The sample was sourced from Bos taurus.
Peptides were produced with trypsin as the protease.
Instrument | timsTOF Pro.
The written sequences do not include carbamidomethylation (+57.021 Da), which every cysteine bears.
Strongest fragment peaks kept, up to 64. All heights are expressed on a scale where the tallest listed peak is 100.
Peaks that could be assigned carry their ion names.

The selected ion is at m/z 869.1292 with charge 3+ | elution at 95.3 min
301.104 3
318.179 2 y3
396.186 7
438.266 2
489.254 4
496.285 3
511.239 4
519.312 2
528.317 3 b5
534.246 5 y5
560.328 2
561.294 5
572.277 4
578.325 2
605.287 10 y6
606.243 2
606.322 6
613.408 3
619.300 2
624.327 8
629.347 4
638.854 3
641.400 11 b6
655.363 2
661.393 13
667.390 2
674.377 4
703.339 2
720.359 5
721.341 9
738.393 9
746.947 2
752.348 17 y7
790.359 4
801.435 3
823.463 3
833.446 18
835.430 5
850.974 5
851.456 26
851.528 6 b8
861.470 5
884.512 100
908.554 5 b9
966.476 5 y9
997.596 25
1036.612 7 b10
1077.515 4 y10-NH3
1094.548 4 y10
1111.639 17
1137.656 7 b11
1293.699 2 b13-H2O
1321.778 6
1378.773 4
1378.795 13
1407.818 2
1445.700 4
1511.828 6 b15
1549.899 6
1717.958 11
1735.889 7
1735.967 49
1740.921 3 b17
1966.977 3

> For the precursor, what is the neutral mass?
The neutral mass is 2604.366 Da, from (m/z − 1.00728) × 3.

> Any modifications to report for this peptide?
None to report.

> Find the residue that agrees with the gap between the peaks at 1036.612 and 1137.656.
With a residue mass of 101.048, threonine (T) matches the gap of 101.044.

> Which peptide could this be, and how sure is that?
IPIGFIPLGQTSSLSQTLFAESGNK
Confidence in the match: almost certain
Likely interfering peptide: EGGLGPLNIPLLADVTR (2+, m/z 867.99): 561.294: y5 | 624.327: b7 | 674.377: y6 | 851.456: b9 | 884.512: y8 | 997.596: y9 | 1111.639: y10 | 1321.778: y12 | 1378.795: y13